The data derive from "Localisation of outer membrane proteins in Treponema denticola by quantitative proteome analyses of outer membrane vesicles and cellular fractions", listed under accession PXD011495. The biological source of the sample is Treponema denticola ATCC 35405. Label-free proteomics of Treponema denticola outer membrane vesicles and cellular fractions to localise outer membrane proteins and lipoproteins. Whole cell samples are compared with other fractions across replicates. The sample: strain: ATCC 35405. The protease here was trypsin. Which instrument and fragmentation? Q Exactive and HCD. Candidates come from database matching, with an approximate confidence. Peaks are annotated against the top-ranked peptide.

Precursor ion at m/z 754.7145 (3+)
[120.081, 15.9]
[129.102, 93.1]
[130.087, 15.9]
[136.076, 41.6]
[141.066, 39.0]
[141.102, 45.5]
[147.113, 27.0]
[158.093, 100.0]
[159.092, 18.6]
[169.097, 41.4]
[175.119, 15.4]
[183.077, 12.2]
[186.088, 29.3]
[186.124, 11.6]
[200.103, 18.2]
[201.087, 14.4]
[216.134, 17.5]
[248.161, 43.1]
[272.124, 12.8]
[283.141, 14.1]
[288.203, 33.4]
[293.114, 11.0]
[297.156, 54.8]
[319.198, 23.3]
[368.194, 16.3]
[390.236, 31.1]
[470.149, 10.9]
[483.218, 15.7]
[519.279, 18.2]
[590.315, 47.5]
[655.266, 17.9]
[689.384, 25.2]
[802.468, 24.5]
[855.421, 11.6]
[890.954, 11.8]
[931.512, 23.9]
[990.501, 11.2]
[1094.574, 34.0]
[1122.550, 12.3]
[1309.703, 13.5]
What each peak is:
mz,ion
147.113,y1 +K
248.161,y2 +T
319.198,y3 +A
390.236,y4 +A
519.279,y5 +E
590.315,y6 +A
689.384,y7 +V
802.468,y8 +L
931.512,y9 +E
1094.574,y10 +Y
1309.703,y12 +SK
890.954,y17²⁺
990.501,y19²⁺ +AQ
186.088,b2 +NA
283.141,b3 +P
129.102,y1-H2O
130.087,y1-NH3
158.093,a2
141.102,AP-CO internal
169.097,AP internal
183.077,AE-H2O internal
200.103,AQ internal
201.087,AE internal
216.134,SK internal
272.124,AEA internal
293.114,YE internal
297.156,PAQ internal
368.194,APAQ internal
483.218,PAQAN(deam) internal
136.076,imm. Y
Top candidate: NAPAQAN(deam)GDLSKYELVAEAATK (90%)
Elemental formula: C97H156N26O36; Error: +1.8 ppm; Share of listed intensity explained: 83%; Backbone bonds with an ion: 14 of 21; Protein match: Lipoprotein (TDE_1190, Q73NG3); Location: 29-50; Taxon: Treponema denticola